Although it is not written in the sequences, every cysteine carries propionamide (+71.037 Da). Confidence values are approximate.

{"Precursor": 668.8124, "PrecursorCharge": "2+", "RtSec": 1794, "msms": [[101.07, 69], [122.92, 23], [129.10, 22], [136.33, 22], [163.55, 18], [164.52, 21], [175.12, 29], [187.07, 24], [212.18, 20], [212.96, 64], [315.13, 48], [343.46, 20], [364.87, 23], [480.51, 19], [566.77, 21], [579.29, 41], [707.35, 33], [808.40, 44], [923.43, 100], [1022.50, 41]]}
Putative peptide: ADQVDTQQLM[Dioxidation]R (fairly confident)
Modified residues: dioxidation on M10; Elemental formula: C52H89N17O22S; Calculated monoisotopic mass: 1335.6089 Da; Precursor mass error: +1.0 ppm; Intensity explained: 64%; Bond coverage: 7 of 10; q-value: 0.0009; Protein match: EH domain containing 4 (EHD4, E1BJV0); Protein's organism: Bos taurus; Order not fixed by the main ion series: A1-D2, Q8-M10
Assignments:
923.43 → y7
101.07 → imm(Q)
315.13 → b3
808.40 → y6
1022.50 → y8
579.29 → y4
707.35 → y5
175.12 → y1
187.07 → b2
566.77 → y9-18^2

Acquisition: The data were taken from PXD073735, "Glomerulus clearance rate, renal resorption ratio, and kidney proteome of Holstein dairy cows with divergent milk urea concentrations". The analysed material came from Bos taurus. Experimental condition: strain: German Holstein; material: kidney cortex and medulla; medium: total mixed ration, 15% crude protein. Cleaved with trypsin. Instrument for these spectra: Q Exactive HF.